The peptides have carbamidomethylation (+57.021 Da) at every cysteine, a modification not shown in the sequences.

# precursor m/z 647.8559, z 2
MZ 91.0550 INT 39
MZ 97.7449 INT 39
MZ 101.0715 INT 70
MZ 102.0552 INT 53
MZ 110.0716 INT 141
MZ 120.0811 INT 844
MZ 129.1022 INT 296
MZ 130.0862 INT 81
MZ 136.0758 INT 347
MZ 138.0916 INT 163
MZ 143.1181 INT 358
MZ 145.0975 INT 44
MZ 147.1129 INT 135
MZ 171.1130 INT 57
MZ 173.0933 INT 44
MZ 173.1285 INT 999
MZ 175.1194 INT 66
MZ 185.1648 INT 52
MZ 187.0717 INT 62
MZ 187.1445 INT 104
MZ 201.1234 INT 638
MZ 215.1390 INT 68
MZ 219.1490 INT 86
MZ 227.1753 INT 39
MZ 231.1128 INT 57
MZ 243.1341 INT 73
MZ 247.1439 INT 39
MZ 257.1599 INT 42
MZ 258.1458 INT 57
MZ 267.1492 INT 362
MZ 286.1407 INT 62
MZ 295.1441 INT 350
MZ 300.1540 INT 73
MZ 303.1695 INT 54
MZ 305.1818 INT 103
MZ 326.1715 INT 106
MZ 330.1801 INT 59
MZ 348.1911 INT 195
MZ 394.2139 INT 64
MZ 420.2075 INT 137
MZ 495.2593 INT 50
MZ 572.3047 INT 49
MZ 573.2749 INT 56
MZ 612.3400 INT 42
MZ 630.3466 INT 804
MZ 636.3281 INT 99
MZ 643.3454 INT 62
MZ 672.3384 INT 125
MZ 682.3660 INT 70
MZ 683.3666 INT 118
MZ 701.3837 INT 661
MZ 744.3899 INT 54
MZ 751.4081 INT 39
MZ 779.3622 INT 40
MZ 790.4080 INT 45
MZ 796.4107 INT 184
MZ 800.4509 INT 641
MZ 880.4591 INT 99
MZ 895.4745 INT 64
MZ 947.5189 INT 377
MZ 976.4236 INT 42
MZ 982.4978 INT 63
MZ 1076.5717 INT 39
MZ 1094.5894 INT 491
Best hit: TVFFVAPIDGTK (99%)
Modifications: none
Chemical formula: C62H95N13O17
Intensity explained: 75%
Cleavages seen: 8 of 11
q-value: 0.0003
Species: Flavobacterium johnsoniae
Measured neutral mass: 1293.697 Da
Stretches of unproven order: T1-V2, P7-I8, G10-T11
Assigned peaks: 147.1129 = y1 | 305.1818 = y3 | 420.2075 = y4 | 630.3466 = y6 | 701.3837 = y7 | 800.4509 = y8 | 947.5189 = y9 | 1094.5894 = y10 | 201.1234 = b2 | 348.1911 = b3 | 495.2593 = b4 | 129.1022 = y1-H2O | 130.0862 = y1-NH3 | 612.3400 = y6-H2O | 683.3666 = y7-H2O | 1076.5717 = y10-H2O | 330.1801 = b3-H2O | 173.1285 = a2 | 143.1181 = int VA-CO | 171.1130 = int VA | 219.1490 = int VF-CO | 247.1439 = int VF | 267.1492 = int FF-CO | 286.1407 = int IDG | 295.1441 = int FF | 326.1715 = int PID | 394.2139 = int VFF | 120.0811 = immonium F

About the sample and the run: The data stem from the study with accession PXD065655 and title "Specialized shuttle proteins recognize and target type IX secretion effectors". Origin (species): Flavobacterium johnsoniae. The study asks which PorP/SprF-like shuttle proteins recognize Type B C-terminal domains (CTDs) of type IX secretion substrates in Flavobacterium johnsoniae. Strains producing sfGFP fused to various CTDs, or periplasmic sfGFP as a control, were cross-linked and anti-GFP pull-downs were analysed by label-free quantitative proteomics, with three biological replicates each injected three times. The peptides come from proteins digested with trypsin. MS/MS acquired on Q Exactive Plus. Where isotope peaks gave a fragment's charge, it was converted to its singly charged m/z.